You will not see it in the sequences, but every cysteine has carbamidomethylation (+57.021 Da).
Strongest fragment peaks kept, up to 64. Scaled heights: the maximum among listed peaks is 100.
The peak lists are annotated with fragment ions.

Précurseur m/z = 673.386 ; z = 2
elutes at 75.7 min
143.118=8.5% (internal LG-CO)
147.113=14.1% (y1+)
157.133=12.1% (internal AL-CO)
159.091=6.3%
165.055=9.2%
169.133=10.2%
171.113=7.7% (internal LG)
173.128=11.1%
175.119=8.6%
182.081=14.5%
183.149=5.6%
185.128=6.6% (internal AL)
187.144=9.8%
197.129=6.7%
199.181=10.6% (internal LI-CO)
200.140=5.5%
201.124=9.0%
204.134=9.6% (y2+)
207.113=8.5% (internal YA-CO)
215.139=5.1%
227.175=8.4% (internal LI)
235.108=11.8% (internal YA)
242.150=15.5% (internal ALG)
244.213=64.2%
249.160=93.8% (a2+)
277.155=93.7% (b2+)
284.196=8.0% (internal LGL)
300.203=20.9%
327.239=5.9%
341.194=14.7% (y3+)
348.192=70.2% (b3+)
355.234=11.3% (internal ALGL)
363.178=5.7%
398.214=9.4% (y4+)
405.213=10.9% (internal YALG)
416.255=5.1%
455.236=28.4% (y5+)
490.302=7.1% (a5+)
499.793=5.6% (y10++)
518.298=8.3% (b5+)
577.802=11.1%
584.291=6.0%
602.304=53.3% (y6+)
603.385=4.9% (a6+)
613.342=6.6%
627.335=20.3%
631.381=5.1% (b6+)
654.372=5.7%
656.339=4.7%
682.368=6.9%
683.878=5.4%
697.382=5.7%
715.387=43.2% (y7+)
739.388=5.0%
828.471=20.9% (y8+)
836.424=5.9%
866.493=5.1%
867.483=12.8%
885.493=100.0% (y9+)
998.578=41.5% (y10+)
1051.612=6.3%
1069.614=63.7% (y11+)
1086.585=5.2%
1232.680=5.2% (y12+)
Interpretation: LYALGLIFGGHGK (firm, 99%)
PTMs: none
Cleavages seen: 12 of 12
Protein match: Uncharacterized protein (EHI_049680, C4LUG9)
Position in protein: 382-394
Order not shown by the fragments: none

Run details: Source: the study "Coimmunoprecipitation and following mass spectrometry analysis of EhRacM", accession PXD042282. Sampled organism(s): Entamoeba histolytica HM-1:IMSS. DSP crosslinking, anti-HA agarose immunoprecipitation, HA-peptide elution; SP3 cleanup, reduction/alkylation, on-bead trypsin digestion; nanoLC C18 reverse-phase, Orbitrap Fusion Lumos DDA with HCD; Mascot/Scaffold search. Conditions of this sample: strain: HM-1:IMSS; material: trophozoites; genotype: empty vector (pEhEx-HA mock); treatment: DSP crosslinking; medium: BIS medium; extract: anti-HA co-immunoprecipitation eluate. The peptides result from digestion with trypsin. Spectra from Orbitrap Fusion Lumos.